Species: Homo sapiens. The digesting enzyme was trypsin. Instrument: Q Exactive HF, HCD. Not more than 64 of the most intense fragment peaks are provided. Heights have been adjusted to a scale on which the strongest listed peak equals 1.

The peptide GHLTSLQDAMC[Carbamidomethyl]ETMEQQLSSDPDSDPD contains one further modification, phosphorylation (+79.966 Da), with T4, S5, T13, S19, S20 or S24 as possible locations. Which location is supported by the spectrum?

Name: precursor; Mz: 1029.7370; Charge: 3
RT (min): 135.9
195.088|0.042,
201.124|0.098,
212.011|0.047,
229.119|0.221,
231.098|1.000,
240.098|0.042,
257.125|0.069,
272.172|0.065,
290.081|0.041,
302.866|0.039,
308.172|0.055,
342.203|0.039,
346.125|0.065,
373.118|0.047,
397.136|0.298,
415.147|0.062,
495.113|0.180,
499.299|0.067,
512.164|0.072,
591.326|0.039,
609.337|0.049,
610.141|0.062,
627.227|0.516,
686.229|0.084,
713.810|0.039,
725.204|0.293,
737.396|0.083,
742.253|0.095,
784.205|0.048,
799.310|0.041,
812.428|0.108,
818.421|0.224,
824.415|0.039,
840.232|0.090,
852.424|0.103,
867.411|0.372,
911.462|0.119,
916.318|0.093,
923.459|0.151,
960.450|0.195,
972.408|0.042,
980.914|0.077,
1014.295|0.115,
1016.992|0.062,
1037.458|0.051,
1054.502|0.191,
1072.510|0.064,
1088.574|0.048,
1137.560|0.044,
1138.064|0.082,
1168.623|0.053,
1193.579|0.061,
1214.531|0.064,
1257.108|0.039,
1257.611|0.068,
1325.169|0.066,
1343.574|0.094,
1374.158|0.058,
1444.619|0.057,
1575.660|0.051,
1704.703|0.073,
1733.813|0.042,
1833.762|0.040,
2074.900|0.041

There is a fit between y6+ at 725.204 and y7+ at 840.232 and S24, and none between y6+ at 725.204 and y7+ at 840.232 and S20. y6+ at 725.204 and y7+ at 840.232 can be explained by S24 but not by S19. y6+ at 725.204, y7+ at 840.232 and y9+ at 1014.295 can be matched with the modification on S24, but not with it on T13. The site of modification is S24; the peptide is GHLTSLQDAMC[Carbamidomethyl]ETMEQQLSSDPDS[Phospho]DPD.

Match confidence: confident, 99%
Interpreted peaks: b2+ at 195.09, internal SL at 201.12, y2+ at 231.10, internal QQ at 257.13, internal C[Carbamidomethyl]E at 290.08, b3+ at 308.17, y3+ at 346.13, y4-H3PO4+ at 415.15, y4-H2O+ at 495.11, b6-H2O+ at 591.33, b6+ at 609.34, y5-H2O+ at 610.14, y6-H3PO4+ at 627.23, b13-H2O++ at 713.81, y6+ at 725.20, b7+ at 737.40, y7-H3PO4+ at 742.25, y7+ at 840.23, b8+ at 852.42, y9-H3PO4+ at 916.32, b9+ at 923.46, b17-NH3++ at 972.41, b17++ at 980.91, y9+ at 1014.30, b18++ at 1037.46, b10+ at 1054.50, b11+ at 1214.53, b12+ at 1343.57, b13+ at 1444.62, b14+ at 1575.66, b15+ at 1704.70